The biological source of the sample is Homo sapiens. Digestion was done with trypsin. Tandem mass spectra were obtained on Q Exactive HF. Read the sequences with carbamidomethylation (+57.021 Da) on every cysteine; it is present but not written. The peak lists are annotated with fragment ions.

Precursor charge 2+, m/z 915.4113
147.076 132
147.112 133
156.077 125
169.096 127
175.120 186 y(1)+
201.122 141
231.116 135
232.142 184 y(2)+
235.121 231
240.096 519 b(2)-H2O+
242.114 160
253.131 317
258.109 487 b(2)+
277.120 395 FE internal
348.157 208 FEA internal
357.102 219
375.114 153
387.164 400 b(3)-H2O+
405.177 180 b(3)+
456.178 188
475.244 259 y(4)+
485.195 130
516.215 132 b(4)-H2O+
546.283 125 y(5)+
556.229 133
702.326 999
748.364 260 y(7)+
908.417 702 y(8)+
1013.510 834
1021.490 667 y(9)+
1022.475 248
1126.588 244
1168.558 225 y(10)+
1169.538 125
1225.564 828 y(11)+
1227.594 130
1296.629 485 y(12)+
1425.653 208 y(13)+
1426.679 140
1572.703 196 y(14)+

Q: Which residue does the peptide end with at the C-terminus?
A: Arginine, i.e. R.

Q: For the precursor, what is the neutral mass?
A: 1828.808 Da, found by subtracting 1.00728 from the m/z and multiplying the difference by 2.

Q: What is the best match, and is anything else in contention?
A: {"EQFEAGFICTTAGWGR": "fairly high, 90%"}

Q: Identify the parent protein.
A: Ovochymase-2 (OVCH2, Q7RTZ1), residues 168 to 183.

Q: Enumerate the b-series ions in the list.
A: b2 and b3.

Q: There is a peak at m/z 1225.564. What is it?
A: The annotation at m/z 1225.564 is y(11)+, which stands for the last 11 residues (GFICTTAGWGR), charge 1+.

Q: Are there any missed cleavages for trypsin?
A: None.